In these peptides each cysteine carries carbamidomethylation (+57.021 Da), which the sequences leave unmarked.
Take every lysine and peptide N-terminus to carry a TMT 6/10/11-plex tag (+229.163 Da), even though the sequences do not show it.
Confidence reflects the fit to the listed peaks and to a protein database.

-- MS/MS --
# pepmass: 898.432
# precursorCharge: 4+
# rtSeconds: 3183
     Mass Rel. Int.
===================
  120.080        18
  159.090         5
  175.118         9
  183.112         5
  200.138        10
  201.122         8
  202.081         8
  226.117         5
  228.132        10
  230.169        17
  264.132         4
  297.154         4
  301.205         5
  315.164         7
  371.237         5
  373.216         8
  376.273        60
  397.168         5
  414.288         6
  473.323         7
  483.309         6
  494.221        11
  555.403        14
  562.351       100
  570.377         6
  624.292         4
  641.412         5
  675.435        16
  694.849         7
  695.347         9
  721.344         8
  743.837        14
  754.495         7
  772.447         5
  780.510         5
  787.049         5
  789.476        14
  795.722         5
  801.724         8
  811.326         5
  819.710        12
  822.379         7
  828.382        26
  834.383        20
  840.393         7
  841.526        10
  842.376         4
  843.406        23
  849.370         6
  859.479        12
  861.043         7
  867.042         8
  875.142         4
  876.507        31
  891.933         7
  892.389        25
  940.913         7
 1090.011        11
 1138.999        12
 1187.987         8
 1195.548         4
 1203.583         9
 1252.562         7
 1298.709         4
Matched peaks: 376.273 (y1 +K) | 562.351 (y2 +W) | 675.435 (y3 +L) | 789.476 (y4 +N) | 876.507 (y5 +S) | 301.205 (b1 +A) | 414.288 (b2 +L) | 743.837 (b10++) | 1187.987 (b18++) | 772.447 (y4-NH3) | 859.479 (y5-NH3) | 483.309 (b3-H3PO4) | 694.849 (b10-H3PO4++) | 849.370 (b12-NH3++) | 892.389 (b13-H3PO4++) | 940.913 (b14-H3PO4++) | 1138.999 (b18-H3PO4++) | 1195.548 (b19-H3PO4++) | 1252.562 (b20-H3PO4++) | 183.112 (internal-IS-H2O) | 200.138 (internal-NL-CO) | 201.122 (internal-IS) | 202.081 (internal-SN) | 228.132 (internal-NL) | 297.154 (internal-NIS-H2O) | 315.164 (internal-NIS) | 397.168 (internal-PPSD) | 494.221 (internal-PPPSD) | 624.292 (internal-PPSDIN) | 159.090 (immonium W) | 230.169 (intact tag) | 695.347 (b10-H3PO4++ iso1)
What it could be:
1. ALS[+79.9663]YDDNLERPMS[+79.9663]PPPSDINISNLWK, 0.95
Modified residues: phosphorylation on S3 and phosphorylation on S13; Molecular formula: C147[13C]8H244N36[15N]2O53P2S; Calculated mass: 3589.6971 Da; Intensity explained: 61%; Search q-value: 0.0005; Observed mass: 3589.699 Da; Order taken from the database: S3-R10, P11-D18, I19-I21

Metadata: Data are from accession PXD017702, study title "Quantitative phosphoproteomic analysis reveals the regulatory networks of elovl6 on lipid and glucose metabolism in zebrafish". Species sampled: Danio rerio. Conditions of this sample: material: liver; extract: IMAC phosphopeptide enrichment; tmt mix: wild type and elovl6 knockout livers. Digestion: trypsin. Run on Q Exactive Plus, fragmented with HCD.